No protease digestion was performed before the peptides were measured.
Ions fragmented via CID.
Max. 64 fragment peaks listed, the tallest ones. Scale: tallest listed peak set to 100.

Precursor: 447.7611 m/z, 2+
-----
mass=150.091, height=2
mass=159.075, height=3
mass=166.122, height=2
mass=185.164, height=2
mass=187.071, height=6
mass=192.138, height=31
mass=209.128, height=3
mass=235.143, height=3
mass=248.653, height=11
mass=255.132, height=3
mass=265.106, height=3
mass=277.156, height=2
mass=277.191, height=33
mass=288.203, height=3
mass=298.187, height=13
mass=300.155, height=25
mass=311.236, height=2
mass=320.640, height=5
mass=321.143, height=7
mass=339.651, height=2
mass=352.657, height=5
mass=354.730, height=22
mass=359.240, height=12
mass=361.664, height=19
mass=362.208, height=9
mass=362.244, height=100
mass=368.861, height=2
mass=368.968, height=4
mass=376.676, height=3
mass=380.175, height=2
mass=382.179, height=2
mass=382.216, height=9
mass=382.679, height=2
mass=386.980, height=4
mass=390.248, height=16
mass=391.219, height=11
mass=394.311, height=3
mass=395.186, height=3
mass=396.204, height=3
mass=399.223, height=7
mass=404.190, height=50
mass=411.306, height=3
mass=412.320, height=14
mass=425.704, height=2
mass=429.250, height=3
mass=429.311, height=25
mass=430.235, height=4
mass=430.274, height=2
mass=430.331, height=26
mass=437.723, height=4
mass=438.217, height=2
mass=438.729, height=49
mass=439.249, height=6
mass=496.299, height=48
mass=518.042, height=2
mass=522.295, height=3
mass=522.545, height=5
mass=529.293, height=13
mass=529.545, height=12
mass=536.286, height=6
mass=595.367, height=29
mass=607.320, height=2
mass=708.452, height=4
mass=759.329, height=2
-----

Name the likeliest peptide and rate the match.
{"DALVHARL": "99%"}

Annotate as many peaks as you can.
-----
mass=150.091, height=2 [?]
mass=159.075, height=3 [a2]
mass=166.122, height=2 [?]
mass=185.164, height=2 [?]
mass=187.071, height=6 [b2]
mass=192.138, height=31 [?]
mass=209.128, height=3 [?]
mass=235.143, height=3 [?]
mass=248.653, height=11 [y4²⁺]
mass=255.132, height=3 [?]
mass=265.106, height=3 [?]
mass=277.156, height=2 [?]
mass=277.191, height=33 [?]
mass=288.203, height=3 [y2]
mass=298.187, height=13 [y5²⁺]
mass=300.155, height=25 [b3]
mass=311.236, height=2 [?]
mass=320.640, height=5 [?]
mass=321.143, height=7 [?]
mass=339.651, height=2 [?]
mass=352.657, height=5 [?]
mass=354.730, height=22 [y6²⁺]
mass=359.240, height=12 [y3]
mass=361.664, height=19 [?]
mass=362.208, height=9 [?]
mass=362.244, height=100 [?]
mass=368.861, height=2 [?]
mass=368.968, height=4 [?]
mass=376.676, height=3 [?]
mass=380.175, height=2 [?]
mass=382.179, height=2 [?]
mass=382.216, height=9 [b7²⁺]
mass=382.679, height=2 [?]
mass=386.980, height=4 [?]
mass=390.248, height=16 [y7²⁺]
mass=391.219, height=11 [?]
mass=394.311, height=3 [?]
mass=395.186, height=3 [?]
mass=396.204, height=3 [?]
mass=399.223, height=7 [b4]
mass=404.190, height=50 [?]
mass=411.306, height=3 [?]
mass=412.320, height=14 [?]
mass=425.704, height=2 [?]
mass=429.250, height=3 [?]
mass=429.311, height=25 [?]
mass=430.235, height=4 [?]
mass=430.274, height=2 [?]
mass=430.331, height=26 [?]
mass=437.723, height=4 [?]
mass=438.217, height=2 [?]
mass=438.729, height=49 [?]
mass=439.249, height=6 [prec-NH3²⁺]
mass=496.299, height=48 [y4]
mass=518.042, height=2 [?]
mass=522.295, height=3 [?]
mass=522.545, height=5 [?]
mass=529.293, height=13 [?]
mass=529.545, height=12 [?]
mass=536.286, height=6 [b5]
mass=595.367, height=29 [y5]
mass=607.320, height=2 [b6]
mass=708.452, height=4 [y6]
mass=759.329, height=2 [?]
-----

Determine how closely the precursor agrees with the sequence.
Theoretical m/z = 447.7614, thus error = -0.7 ppm.

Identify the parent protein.
Mediator of RNA polymerase II transcription subunit 14 (MED14, O60244), residues 142 to 149.